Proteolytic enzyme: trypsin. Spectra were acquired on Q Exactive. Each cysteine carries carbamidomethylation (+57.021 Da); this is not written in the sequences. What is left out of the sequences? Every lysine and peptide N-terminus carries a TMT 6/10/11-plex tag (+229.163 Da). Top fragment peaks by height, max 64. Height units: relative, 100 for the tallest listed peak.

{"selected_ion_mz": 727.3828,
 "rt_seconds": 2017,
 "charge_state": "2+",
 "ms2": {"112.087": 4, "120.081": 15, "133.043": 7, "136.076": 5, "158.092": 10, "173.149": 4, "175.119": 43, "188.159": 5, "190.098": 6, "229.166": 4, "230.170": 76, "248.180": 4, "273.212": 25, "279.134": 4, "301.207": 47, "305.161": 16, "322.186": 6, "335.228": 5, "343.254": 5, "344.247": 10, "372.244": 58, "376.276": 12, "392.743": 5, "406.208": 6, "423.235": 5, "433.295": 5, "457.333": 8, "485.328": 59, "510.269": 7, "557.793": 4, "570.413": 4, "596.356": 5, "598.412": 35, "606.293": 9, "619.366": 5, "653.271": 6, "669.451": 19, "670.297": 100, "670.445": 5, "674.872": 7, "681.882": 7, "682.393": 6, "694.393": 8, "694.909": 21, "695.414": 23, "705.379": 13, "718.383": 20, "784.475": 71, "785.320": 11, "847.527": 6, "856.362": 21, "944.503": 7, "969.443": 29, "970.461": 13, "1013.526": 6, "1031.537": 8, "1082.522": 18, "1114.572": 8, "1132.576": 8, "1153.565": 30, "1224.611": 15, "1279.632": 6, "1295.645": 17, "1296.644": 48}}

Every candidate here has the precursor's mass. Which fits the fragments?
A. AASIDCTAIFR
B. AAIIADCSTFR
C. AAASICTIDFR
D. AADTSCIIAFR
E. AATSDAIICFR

B
A count of matched b and y ions gives 8 for A, 19 for B, 8 for C, 8 for D and 8 for E.

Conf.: 0.99
Annotated peaks: y5 (670.297); intact tag (230.170); b6 (784.475); b3 (485.328); b2 (372.244); b1 (301.207); y1 (175.119); b4 (598.412); y10 (1153.565); y8 (969.443); a1 (273.212); y7 (856.362); precursor-H2O++ (718.383); b5 (669.451); y9 (1082.522); y2-NH3 (305.161); Imm-F (120.081); y6 (785.320); y1-NH3 (158.092); a2 (344.247); b9 (1132.576); b9-H2O (1114.572); a3 (457.333); b8 (1031.537); Imm-C(cam) (133.043); b7 (944.503); y4 (510.269); y5-NH3 (653.271); y2 (322.186); b8-H2O (1013.526); y3-NH3 (406.208); y3 (423.235); a4 (570.413); Imm-R-NH3 (112.087)